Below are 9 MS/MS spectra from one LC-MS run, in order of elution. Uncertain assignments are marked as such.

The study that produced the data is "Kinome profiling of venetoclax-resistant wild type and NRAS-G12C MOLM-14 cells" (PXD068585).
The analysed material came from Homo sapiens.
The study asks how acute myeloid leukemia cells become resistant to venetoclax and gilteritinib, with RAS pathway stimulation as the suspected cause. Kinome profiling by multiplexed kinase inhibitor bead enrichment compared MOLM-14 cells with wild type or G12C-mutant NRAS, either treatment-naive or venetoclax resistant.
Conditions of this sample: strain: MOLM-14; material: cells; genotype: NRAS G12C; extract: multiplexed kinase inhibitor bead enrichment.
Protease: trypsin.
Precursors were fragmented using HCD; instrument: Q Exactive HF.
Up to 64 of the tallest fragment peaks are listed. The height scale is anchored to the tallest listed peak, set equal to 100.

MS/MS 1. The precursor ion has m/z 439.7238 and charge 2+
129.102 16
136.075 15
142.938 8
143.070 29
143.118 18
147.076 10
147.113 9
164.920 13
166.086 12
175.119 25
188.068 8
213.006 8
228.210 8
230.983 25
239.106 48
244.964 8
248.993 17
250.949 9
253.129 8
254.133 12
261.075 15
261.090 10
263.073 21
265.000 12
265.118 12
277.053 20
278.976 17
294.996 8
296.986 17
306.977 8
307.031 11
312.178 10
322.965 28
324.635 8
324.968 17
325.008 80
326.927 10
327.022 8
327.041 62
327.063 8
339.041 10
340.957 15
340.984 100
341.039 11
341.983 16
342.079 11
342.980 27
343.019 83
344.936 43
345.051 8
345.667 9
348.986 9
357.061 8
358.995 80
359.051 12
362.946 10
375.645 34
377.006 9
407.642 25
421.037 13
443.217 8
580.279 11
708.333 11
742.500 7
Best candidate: AVQHMHR
Confidence: 90%
Calculated mass: 877.4341 Da; Organism: Homo sapiens; Order not shown by the fragments: A1-V2
Peak assignments:
mz,ion
175.119,y1
143.118,a2
708.333,y5
580.279,y4
312.178,y2
443.217,y3

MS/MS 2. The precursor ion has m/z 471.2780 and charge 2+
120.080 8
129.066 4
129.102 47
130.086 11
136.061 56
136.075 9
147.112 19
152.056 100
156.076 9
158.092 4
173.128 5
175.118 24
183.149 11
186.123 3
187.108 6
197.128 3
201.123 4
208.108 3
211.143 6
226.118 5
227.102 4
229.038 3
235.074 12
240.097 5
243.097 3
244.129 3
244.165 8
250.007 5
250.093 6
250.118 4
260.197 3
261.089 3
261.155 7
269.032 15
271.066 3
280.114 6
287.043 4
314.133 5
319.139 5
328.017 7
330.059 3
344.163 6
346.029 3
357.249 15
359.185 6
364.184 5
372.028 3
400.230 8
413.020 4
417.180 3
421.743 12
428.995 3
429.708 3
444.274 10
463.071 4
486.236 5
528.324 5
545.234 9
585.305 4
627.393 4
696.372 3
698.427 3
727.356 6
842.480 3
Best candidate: VPEMKLPK
Confidence: 90%
Calculated mass: 940.5416 Da; Organism: Homo sapiens; Order not shown by the fragments: E3-K5
Peak assignments:
mz,ion
129.102,y1-H2O
147.112,y1
357.249,y3
421.743,y7^2
130.086,y1-NH3
244.165,y2
585.305,b5
842.480,y7
197.128,b2

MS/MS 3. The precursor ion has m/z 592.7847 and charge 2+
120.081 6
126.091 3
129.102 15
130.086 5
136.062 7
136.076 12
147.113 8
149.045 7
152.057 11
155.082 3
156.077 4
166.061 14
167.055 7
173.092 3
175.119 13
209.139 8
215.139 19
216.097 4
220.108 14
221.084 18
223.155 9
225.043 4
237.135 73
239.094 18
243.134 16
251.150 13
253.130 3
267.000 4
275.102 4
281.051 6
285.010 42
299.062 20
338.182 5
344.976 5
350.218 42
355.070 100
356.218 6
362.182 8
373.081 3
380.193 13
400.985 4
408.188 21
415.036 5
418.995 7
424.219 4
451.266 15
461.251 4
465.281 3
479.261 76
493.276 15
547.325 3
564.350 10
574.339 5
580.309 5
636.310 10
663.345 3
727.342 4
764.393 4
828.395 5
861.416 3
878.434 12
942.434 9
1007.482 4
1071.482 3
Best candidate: LENTM[Oxidation]ELYR
Confidence: 90%
Calculated mass: 1183.5543 Da; Organism: Homo sapiens; Order not shown by the fragments: none
Peak assignments:
mz,ion
215.139,a2
243.134,b2
451.266,y3
175.119,y1
878.434,y7-CH4SO
136.076,imm Y
942.434,y7
580.309,y4
338.182,y2
828.395,y6
764.393,y6-CH4SO
1007.482,y8-CH4SO
727.342,y5
663.345,y5-CH4SO
1071.482,y8

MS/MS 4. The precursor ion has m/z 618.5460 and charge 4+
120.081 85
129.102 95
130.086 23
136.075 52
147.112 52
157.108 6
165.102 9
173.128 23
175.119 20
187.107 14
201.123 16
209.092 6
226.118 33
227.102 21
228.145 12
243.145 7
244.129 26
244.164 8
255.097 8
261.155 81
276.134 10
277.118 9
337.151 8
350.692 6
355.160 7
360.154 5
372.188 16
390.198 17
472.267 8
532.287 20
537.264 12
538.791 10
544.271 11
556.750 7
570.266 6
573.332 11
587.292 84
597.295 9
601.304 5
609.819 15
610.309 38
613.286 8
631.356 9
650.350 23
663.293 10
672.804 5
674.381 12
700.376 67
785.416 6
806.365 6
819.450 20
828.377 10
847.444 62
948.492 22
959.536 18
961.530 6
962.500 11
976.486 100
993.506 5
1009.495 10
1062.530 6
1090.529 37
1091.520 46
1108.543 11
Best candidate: DVPSHSNHGDPLSYYQTGDIIR
Confidence: 60%
Peak assignments:
mz,ion
136.075,imm Y
948.492,y8-NH3
175.119,y1
187.107,a2
674.381,y6
573.332,y5
663.293,b13-H2O^2
157.108,y1-H2O
785.416,y7-NH3
360.154,b7-H2O^2
Likely co-fragmented peptide: RAPFDLFENK/2 at m/z 618.82, with y1 147.112, b2 228.145, y2 261.155, y3 390.198, b4 472.267, y4 537.264, b5 587.292, y5 650.350, b6 700.376, b7 847.444, b8 976.486, y8 1009.495, b9 1090.529

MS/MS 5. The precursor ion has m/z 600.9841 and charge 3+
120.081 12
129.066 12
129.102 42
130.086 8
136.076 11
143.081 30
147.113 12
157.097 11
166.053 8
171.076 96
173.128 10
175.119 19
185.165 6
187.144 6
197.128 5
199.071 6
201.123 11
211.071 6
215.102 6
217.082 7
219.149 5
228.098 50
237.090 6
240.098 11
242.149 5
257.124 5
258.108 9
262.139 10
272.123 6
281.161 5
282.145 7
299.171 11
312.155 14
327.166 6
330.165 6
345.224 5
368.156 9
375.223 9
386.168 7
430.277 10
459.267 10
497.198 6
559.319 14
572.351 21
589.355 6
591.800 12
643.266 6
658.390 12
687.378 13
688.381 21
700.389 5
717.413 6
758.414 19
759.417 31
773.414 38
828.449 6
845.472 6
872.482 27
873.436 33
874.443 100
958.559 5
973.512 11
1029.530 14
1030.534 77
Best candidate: EQQEQLSLQQTIIDK
Confidence: 90%
Calculated mass: 1799.9265 Da; Organism: Homo sapiens; Order not shown by the fragments: E1-Q2, E4-Q5, L6-S7, T11-I12
Peak assignments:
mz,ion
129.102,y1-H2O
147.113,y1
240.098,b2-H2O
262.139,y2
375.223,y3
368.156,b3-H2O
258.108,b2
130.086,y1-NH3
386.168,b3
589.355,y5
828.449,y7-NH3
845.472,y7
497.198,b4-H2O
717.413,y6
643.266,b5
958.559,y8
700.389,y6-NH3
Likely co-fragmented peptide: ESIVDVEGVVR/2 at m/z 601.32, with y1 175.119, b2 217.082, b3 330.165, y4 430.277, y5 559.319, y6 658.390, y7 773.414, y8 872.482

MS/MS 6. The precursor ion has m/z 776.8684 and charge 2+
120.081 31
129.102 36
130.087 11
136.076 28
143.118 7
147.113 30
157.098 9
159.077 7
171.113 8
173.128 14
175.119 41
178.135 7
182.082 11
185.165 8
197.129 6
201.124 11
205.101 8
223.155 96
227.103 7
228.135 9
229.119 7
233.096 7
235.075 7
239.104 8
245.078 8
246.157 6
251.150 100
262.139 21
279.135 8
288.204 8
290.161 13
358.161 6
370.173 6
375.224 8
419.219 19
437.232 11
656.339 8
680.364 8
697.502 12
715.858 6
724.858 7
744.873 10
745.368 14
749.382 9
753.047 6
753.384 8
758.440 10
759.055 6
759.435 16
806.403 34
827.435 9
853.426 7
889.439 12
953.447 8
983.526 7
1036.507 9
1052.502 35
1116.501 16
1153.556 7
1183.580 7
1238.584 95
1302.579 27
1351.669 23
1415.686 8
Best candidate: HLWYM[Oxidation]PEEYIR
Confidence: 99%
Calculated mass: 1551.7180 Da; Organism: Homo sapiens; Order not shown by the fragments: H1-L2, P6-Y9
Peak assignments:
mz,ion
251.150,b2
223.155,a2
1238.584,y9-CH4SO
175.119,y1
1052.502,y8-CH4SO
806.403,y6
136.076,imm Y
1302.579,y9
1351.669,y10-CH4SO
419.219,b3-H2O
1116.501,y8
889.439,y7-CH4SO
437.232,b3
288.204,y2
953.447,y7

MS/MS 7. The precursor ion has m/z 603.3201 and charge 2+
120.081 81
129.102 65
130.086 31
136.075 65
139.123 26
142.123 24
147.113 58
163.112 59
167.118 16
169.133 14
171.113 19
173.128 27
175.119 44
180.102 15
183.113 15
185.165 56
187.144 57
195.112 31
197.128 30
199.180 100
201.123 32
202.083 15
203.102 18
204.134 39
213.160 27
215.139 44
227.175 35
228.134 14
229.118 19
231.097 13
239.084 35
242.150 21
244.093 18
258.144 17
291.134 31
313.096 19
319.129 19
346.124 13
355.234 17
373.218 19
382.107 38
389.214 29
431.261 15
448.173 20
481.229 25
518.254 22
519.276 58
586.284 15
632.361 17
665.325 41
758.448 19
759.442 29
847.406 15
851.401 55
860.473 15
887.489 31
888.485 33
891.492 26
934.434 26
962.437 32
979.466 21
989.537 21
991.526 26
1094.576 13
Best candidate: ILQWFENQK
Confidence: 99%
Calculated mass: 1204.6241 Da; Organism: Homo sapiens; Order not shown by the fragments: N7-Q8
Peak assignments:
mz,ion
199.180,a2
120.081,imm F
129.102,y1-H2O
147.113,y1
851.401,y6
665.325,y5
227.175,b2
962.437,y7-NH3
130.086,y1-NH3
389.214,y3
481.229,y7-H2O^2
518.254,y4
979.466,y7
355.234,b3
258.144,y2-NH3

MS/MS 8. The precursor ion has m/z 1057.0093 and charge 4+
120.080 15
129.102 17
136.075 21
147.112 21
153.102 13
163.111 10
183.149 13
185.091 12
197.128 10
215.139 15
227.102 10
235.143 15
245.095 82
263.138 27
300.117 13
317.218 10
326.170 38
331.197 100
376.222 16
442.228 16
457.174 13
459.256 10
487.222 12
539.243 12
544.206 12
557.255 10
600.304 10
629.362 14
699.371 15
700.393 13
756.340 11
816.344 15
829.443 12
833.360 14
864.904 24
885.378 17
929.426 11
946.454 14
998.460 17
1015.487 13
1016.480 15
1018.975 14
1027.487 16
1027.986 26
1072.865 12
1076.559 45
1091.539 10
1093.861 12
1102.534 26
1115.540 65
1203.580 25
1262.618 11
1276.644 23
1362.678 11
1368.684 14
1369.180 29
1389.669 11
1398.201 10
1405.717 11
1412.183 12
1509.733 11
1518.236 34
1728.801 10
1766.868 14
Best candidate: ELENAEFIPM[Oxidation]PDSPSPLSAAFSESEKDTLPYEELQGLK
Confidence: 90%
Calculated mass: 4223.9984 Da; Organism: Homo sapiens; Order not shown by the fragments: E1-A5, E6-F7, P9-M10, P11-D12, P14-S15, P16-K26, D27-L29, P30-Q35, G36-L37
Peak assignments:
mz,ion
1076.559,y9
1518.236,y28^2
1369.180,y25^2 13C
1276.644,y23^2
147.112,y1
136.075,imm Y
129.102,y1-H2O
120.080,imm F
215.139,a2
816.344,b7-NH3
833.360,b7
1368.684,y25^2
946.454,b8
457.174,internal PM[Oxidation]PD
300.117,internal PDS
539.243,b5-H2O
544.206,internal PM[Oxidation]PDS
1412.183,y26^2
1093.861,y30^3
929.426,b8-NH3
1405.717,y12
1509.733,y28-NH3^2
557.255,b5
317.218,y3

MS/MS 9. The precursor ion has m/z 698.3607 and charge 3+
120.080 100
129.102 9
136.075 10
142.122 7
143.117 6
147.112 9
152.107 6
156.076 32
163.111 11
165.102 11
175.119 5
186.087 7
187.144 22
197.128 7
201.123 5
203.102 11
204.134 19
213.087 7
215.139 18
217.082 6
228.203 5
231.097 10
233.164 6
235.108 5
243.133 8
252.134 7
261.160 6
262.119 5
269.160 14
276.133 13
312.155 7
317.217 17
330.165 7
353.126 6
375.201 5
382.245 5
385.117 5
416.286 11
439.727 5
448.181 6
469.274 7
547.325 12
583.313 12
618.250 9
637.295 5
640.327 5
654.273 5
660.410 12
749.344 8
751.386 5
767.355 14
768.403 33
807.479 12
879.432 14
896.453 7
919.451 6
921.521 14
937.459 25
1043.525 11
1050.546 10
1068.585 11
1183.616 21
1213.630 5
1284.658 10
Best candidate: EPAPDSGLLGLFQGQNSLLH
Confidence: 99%
Calculated mass: 2092.0589 Da; Organism: Homo sapiens; Order not shown by the fragments: E1-G7, G14-Q15
Peak assignments:
mz,ion
120.080,imm F
768.403,y7
156.076,y1
937.459,b10
767.355,b8
269.160,y2
879.432,y8-NH3
276.133,internal FQ
583.313,y5
1043.525,y9
1050.546,b11
749.344,b8-H2O
896.453,y8
213.087,internal PD
186.087,internal QG
469.274,y4
919.451,b10-H2O
233.164,internal LF-CO
261.160,internal LF
382.245,y3
439.727,y8-H2O^2
654.273,b7
1213.630,y11
201.123,internal SL